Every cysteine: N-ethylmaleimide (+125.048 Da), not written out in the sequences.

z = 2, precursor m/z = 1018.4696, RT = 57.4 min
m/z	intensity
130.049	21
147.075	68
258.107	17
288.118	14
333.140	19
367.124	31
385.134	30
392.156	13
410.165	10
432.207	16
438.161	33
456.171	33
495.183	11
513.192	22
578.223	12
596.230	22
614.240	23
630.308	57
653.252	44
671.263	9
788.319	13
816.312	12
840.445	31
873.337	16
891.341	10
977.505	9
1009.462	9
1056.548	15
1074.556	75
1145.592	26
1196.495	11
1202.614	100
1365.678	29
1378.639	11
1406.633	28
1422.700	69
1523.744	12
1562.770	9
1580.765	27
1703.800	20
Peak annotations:
130.049  y1-17
147.075  y1
258.107  y2-18
288.118  internal-SEA
333.140  y3
367.124  b4-18
385.134  b4
432.207  y4
438.161  b5-18
456.171  b5
495.183  b6-18
513.192  b6
596.230  b7-18
614.240  b7
630.308  y6
653.252  b8-18
671.263  b8
816.312  b9-18
840.445  y8
873.337  b10-18
891.341  b10
977.505  y9
1009.462  precursor-18^2+
1056.548  y10-18
1074.556  y10
1145.592  y11
1196.495  b13
1202.614  y12
1365.678  y13
1378.639  a15
1406.633  b15
1422.700  y14
1523.744  y15
1562.770  y16-18
1580.765  y16
1703.800  b18
Candidates, best first:
1. (pyro)-QGSEAGTGYGAPHPLPTVGEQ 99%
Modifications: cyclisation to pyroglutamate on the N-terminus
Elemental formula: C88H130N24O32
Calculated mass: 2034.9283 Da
Explained intensity: 95%
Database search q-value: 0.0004

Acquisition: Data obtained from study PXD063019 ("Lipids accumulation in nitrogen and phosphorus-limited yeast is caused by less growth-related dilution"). Species in the dataset: Yarrowia lipolytica and Rhodotorula toruloides. Experimental condition: strain: IFO0880; material: cells; method: label-free data-dependent acquisition, Orbitrap Fusion Lumos. The sample was digested using trypsin. These are HCD spectra.